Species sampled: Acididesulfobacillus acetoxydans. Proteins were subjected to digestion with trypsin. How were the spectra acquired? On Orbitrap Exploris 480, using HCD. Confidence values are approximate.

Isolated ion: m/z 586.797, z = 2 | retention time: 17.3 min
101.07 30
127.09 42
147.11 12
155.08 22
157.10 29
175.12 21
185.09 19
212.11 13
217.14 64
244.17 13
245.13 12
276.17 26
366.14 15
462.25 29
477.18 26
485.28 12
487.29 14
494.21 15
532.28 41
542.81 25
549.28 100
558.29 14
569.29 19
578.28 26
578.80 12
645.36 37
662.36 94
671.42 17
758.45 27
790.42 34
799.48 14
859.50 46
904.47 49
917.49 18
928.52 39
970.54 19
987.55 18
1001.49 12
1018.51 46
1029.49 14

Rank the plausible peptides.
GPNNQLSWTR (almost certain)

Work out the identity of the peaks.
549.28 y4; 662.36 y5; 904.47 y7; 1018.51 y8; 127.09 a2; 790.42 y6; 101.07 Q immonium; 462.25 y3; 578.28 parent-17^2+; 276.17 y2; 155.08 b2; 175.12 y1; 494.21 b5-17; 366.14 b4-17; 558.29 y9^2+; 212.11 int PN; 1001.49 y8-17
Likely also present: SPQTLLGQAEK (2+), giving 147.11 y1; 185.09 b2; 532.28 y5; 645.36 y6; 758.45 y7; 859.50 y8; 987.55 y9